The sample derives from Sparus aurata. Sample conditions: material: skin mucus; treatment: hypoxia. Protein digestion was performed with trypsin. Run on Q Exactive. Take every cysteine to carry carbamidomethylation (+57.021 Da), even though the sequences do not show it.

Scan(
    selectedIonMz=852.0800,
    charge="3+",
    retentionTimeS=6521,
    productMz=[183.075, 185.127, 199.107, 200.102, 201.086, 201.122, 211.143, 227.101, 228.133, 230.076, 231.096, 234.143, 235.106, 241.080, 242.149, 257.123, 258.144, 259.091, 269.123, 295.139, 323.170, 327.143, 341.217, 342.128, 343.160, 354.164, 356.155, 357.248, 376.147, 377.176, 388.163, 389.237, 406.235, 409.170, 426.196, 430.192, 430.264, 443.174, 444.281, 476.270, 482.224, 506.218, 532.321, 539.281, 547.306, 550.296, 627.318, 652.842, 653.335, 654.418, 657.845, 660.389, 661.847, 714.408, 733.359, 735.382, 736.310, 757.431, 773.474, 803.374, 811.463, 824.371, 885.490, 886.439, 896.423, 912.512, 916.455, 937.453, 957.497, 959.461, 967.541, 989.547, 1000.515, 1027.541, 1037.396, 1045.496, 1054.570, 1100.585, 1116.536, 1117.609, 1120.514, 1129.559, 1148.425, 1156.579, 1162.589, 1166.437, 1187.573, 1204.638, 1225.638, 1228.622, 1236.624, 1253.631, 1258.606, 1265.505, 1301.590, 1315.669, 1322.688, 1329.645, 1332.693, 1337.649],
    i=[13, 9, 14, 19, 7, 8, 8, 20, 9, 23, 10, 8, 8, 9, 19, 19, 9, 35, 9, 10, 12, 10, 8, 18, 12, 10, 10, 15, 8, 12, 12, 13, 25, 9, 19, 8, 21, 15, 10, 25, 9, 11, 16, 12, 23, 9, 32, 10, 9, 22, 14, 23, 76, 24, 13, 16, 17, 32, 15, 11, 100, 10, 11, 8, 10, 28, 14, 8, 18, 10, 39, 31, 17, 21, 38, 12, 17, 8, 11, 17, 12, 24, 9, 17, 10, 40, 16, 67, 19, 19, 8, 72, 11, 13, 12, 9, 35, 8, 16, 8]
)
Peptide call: QAGMPGPAGGLGGSYPEDTPPIETVR
Confidence in the match: 85%
Other contenders: AQGMPGPAGGLGGSYPEDTPPIETVR 5%
The order of two neighbouring residues is in doubt.
Theoretical neutral mass: 2553.2170 Da
Precursor error: +0.5 ppm
Backbone bonds with an ion: 11 of 25
Taxon: Sparus aurata
Measured neutral mass: 2553.218 Da
Specificity: one end was not made by the enzyme
Annotated peaks, taking the likeliest candidate:
y(6): 714.408
y(7): 811.463
y(7)^2+: 406.235
y(8): 912.512
y(9): 1027.541
y(10): 1156.579
y(11): 1253.631
y(11)^2+: 627.318
b(2): 200.102
b(3): 257.123
b(4): 388.163
b(10): 824.371
b(11): 937.453
b(15): 1301.590
b(2)-NH3: 183.075
b(14)-H2O: 1120.514
internal GGL: 228.133
internal PGPA: 323.170
internal PED: 342.128
internal PEDT: 443.174